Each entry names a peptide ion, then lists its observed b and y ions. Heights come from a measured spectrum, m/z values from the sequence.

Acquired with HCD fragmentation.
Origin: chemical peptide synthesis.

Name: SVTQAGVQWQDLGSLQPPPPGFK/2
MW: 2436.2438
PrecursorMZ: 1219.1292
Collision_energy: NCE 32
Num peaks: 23
187.108 5 b2
288.155 2 b3
416.214 2 b4
448.255 7 y4
487.251 5 b5
544.273 5 b6
545.308 29 y5
642.361 22 y6
643.341 4 b7
739.414 100 y7
771.400 4 b8
867.472 3 y8
957.479 3 b9
980.556 3 y9
1067.588 4 y10
1124.610 14 y11
1200.564 3 b11
1237.694 7 y12
1352.721 11 y13
1480.779 11 y14
1666.859 12 y15
1698.845 2 b16
1951.007 4 y18

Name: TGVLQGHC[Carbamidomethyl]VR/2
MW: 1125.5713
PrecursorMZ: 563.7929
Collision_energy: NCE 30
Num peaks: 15
159.076 13 b2
175.119 20 y1
258.145 70 b3
274.187 3 y2
371.229 15 b4
378.682 6 y6^2
434.218 12 y3
435.224 50 y7^2
484.758 16 y8^2
513.269 13 y9^2
571.277 22 y4
628.298 100 y5
756.357 85 y6
869.441 61 y7
968.509 4 y8

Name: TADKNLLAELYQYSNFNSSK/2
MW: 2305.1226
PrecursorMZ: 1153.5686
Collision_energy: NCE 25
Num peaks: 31
234.145 10 y2
288.119 5 b3
321.177 19 y3
416.214 19 b4
435.220 27 y4
530.257 37 b5
582.288 21 y5
643.341 73 b6
696.331 24 y6
756.425 81 b7
783.363 48 y7
827.462 51 b8
946.427 60 y8
956.505 51 b9
1010.013 46 y17^2
1067.526 29 y18^2
1069.589 63 b10
1074.485 71 y9
1080.516 4 b19^2
1232.652 40 b11
1237.548 83 y10
1350.632 69 y11
1360.711 23 b12
1479.675 65 y12
1523.774 16 b13
1550.712 100 y13
1610.806 5 b14
1663.796 50 y14
1776.880 20 y15
1871.917 8 b16
1890.923 22 y16

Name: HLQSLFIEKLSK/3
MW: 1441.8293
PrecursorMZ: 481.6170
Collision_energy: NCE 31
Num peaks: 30
147.113 15 y1
190.108 1 b3^2
233.624 6 b4^2
234.145 23 y2
238.166 2 y4^2
251.150 46 b2
290.166 6 b5^2
302.687 3 y5^2
347.229 28 y3
359.229 22 y6^2
363.700 3 b6^2
379.209 20 b3
420.242 1 b7^2
432.763 25 y7^2
466.241 100 b4
475.324 35 y4
489.305 2 y8^2
532.821 2 y9^2
579.325 82 b5
596.850 8 y10^2
604.366 90 y5
648.869 3 b11^2
653.392 6 y11^2
717.451 77 y6
726.393 57 b6
839.477 7 b7
864.519 41 y7
968.520 5 b8
977.603 3 y8
1064.635 6 y9

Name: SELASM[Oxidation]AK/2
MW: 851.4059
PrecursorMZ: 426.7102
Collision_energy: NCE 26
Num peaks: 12
147.113 2 y1
217.082 85 b2
218.150 4 y2
262.131 2 y5^2
318.673 9 y6^2
330.166 11 b3
365.185 5 y3
401.203 2 b4
452.217 29 y4
523.254 68 y5
636.339 100 y6
765.381 2 y7

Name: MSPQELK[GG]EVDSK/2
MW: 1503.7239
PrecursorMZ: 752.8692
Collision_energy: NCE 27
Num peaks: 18
147.113 2 y1
219.080 3 b2
234.145 6 y2
349.172 4 y3
448.240 2 y4
573.234 1 b5
577.283 4 y5
595.307 2 y9^2
643.833 100 y10^2
686.318 1 b6
687.349 11 y11^2
819.421 6 y6
928.456 2 b7
932.505 5 y7
1061.547 8 y8
1189.606 2 y9
1271.594 2 b10
1286.659 8 y10

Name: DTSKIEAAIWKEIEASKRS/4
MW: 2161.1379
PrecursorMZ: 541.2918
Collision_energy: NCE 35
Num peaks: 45
106.050 3 y1
195.627 1 y3^2
217.082 22 b2
239.143 13 y4^2
262.151 6 y2
274.661 41 y5^2
337.671 4 b6^2
339.182 5 y6^2
349.865 4 y9^3
373.190 8 b7^2
390.246 13 y3
395.725 9 y7^2
408.709 5 b8^2
411.891 26 y10^3
432.209 5 b4
449.586 15 y11^3
460.246 21 y8^2
473.265 12 y12^3
477.278 35 y4
496.944 8 y13^3
524.293 82 y9^2
539.958 5 y14^3
545.293 10 b5
548.315 44 y5
577.653 12 y15^3
617.333 100 y10^2
620.351 13 y16^3
622.338 1 b11^2
649.362 26 y17^3
673.875 29 y11^2
677.358 24 y6
683.044 3 y18^3
686.859 12 b12^2
709.394 18 y12^2
743.401 4 b13^2
744.912 18 y13^2
790.442 14 y7
807.922 3 b14^2
809.433 15 y14^2
816.410 27 b8
865.975 14 y15^2
919.484 23 y8
929.494 8 b9
1047.579 5 y9
1115.573 1 b10

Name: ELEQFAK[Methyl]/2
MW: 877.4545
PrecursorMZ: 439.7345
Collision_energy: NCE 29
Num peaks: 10
161.128 42 y1
232.166 71 y2
243.134 9 b2
254.150 1 y4^2
318.671 1 y5^2
375.213 3 y6^2
379.234 78 y3
507.293 61 y4
636.335 100 y5
749.419 10 y6

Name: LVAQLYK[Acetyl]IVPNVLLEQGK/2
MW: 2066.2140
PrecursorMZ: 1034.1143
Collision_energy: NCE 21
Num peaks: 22
204.134 2 y2
332.193 6 y3
412.255 8 b4
461.235 7 y4
525.340 15 b5
574.320 6 y5
687.404 7 y6
688.403 15 b6
771.948 2 y13^2
858.508 28 b7
892.519 9 y15^2
900.515 2 y8
928.038 8 y16^2
971.592 38 b8
997.568 100 y9
1070.661 52 b9
1096.636 58 y10
1209.720 35 y11
1379.826 25 y12
1380.825 10 b12
1542.889 23 y13
1655.973 5 y14

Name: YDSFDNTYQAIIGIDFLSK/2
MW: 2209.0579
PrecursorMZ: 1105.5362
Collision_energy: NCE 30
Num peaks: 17
147.113 7 y1
234.145 29 y2
279.098 31 b2
347.229 20 y3
366.130 22 b3
494.297 31 y4
609.324 50 y5
628.225 18 b5
722.408 13 y6
779.430 100 y7
843.316 5 b7
892.514 65 y8
1005.598 38 y9
1076.635 45 y10
1204.694 28 y11
1367.757 29 y12
1468.805 4 y13

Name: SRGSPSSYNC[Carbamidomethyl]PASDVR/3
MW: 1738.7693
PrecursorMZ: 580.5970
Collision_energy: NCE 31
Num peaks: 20
175.119 5 y1
274.187 33 y2
322.672 13 y6^2
388.194 8 b4
389.214 3 y3
402.687 10 y7^2
411.691 4 b8^2
459.709 3 y8^2
468.712 7 b9^2
476.246 10 y4
547.283 18 y5
548.727 22 b10^2
572.279 10 b6
644.336 100 y6
659.311 30 b7
804.367 20 y7
822.374 23 b8
918.410 13 y8
936.417 22 b9
1096.448 6 b10

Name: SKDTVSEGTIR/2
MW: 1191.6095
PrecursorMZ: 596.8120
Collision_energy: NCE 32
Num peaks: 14
175.119 9 y1
216.134 35 b2
288.203 2 y2
331.161 21 b3
432.209 7 b4
446.272 16 y4
531.277 8 b5
553.296 13 y10^2
575.315 9 y5
618.309 2 b6
662.347 68 y6
761.415 31 y7
862.463 44 y8
977.490 100 y9

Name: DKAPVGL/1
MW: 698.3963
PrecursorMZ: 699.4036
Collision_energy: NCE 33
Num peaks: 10
189.123 2 y2
244.129 7 b2
288.192 7 y3
315.166 14 b3
385.245 100 y4
412.219 3 b4
456.282 24 y5
511.287 10 b5
568.309 3 b6
584.377 2 y6

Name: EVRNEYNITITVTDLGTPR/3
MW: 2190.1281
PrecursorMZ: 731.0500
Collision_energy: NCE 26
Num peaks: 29
175.119 5 y1
229.118 3 b2
272.172 20 y2
373.219 23 y3
430.241 37 y4
453.209 18 b7^2
480.261 2 y9^2
509.751 19 b8^2
543.325 26 y5
560.275 35 b9^2
616.817 6 b10^2
628.305 6 b5
658.352 59 y6
667.341 24 b11^2
759.400 100 y7
767.399 7 b13^2
791.368 9 b6
824.912 3 b14^2
858.468 38 y8
881.455 3 b15^2
905.411 36 b7
909.965 2 b16^2
959.516 88 y9
1018.495 40 b8
1072.600 25 y10
1119.543 27 b9
1173.647 19 y11
1232.627 20 b10
1333.675 5 b11